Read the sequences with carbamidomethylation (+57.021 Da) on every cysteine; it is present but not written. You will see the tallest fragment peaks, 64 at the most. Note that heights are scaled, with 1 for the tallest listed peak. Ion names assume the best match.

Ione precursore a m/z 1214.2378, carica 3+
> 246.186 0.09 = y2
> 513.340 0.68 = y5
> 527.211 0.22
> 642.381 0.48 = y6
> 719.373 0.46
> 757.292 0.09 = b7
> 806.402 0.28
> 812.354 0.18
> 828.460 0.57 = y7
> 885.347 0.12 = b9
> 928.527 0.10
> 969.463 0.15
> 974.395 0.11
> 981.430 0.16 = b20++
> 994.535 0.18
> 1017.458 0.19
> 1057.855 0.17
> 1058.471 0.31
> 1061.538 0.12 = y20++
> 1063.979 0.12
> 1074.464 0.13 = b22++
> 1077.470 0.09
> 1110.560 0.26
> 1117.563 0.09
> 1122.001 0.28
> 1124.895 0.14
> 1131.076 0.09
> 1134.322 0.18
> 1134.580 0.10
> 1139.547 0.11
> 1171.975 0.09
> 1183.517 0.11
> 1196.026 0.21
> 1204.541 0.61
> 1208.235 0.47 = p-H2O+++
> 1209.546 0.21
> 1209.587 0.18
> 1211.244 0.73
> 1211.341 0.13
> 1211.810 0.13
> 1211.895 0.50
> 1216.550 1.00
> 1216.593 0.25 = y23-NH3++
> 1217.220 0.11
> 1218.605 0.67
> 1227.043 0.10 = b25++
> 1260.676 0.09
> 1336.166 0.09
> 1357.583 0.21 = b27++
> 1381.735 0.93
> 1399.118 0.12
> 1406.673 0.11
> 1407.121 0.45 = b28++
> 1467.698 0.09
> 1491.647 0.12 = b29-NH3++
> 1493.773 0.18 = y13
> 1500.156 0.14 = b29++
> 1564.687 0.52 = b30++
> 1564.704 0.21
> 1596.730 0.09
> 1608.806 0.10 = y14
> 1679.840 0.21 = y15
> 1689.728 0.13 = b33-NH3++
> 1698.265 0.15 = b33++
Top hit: HAM[+15.9949]QSGEGASYGVDINTGGIADSFANFVWEPAVVK
Confidence: highly likely
Alternatives: nothing close
Calculated monoisotopic mass: 3639.6940 Da | Error: -0.7 ppm | Matched intensity: 35% | Bond coverage: 12 of 34 | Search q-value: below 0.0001 | Protein match: T-complex protein 1 subunit eta (CCT7, Q9SF16) | Location: 471-505 | Species: Arabidopsis thaliana | Observed mass: 3639.692 Da | Order not shown by the fragments: H1-E7, G8-A9, S10-I15, N16-I20, S23-A25, N26-F27, P31-V33, V34-K35

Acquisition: Sample source (organism): Arabidopsis thaliana. Sample details: extract: IgG bead affinity purification, in-gel tryptic digest. The proteins had been digested by trypsin. Acquisition was done on maXis.